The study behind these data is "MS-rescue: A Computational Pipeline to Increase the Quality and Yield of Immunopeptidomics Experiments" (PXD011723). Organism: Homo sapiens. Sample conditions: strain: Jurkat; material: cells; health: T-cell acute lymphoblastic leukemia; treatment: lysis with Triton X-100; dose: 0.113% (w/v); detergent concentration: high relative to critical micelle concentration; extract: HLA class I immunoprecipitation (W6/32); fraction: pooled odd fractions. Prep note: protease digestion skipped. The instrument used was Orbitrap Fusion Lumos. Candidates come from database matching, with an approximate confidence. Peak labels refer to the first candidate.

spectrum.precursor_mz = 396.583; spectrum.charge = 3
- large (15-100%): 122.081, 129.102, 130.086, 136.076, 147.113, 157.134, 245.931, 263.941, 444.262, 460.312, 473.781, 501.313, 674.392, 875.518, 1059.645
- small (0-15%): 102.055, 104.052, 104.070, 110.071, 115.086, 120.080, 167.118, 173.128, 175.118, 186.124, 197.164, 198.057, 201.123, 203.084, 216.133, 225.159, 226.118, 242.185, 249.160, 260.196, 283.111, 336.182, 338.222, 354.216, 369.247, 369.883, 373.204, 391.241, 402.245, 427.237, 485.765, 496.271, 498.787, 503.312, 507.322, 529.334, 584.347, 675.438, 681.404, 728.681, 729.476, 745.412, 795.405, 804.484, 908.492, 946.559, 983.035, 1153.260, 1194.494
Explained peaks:
ion	m/z
y1 +K	147.113
y2 +L	260.196
y4 +SL	460.312
y6 +SK	675.438
y6²⁺	338.222
y7 +E	804.484
y8 +A	875.518
y9 +A	946.559
y9²⁺	473.781
y10 +L	1059.645
b2 +KL	242.185
y1-H2O	129.102
y1-NH3	130.086
b2-NH3	225.159
b5-NH3	496.271
immonium E	102.055
Possible peptides:
  KLAAESKSLLK, probability 99%
Modified residues: none | Formula: C53H98N14O16 | Explained intensity: 38% | Backbone bonds with an ion: 8 of 10 | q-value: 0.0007 | Source protein: C2 calcium-dependent domain-containing protein 4C (C2CD4C, Q8TF44) | Location: 95-105 | Species: Homo sapiens | Measured neutral mass: 1186.727 Da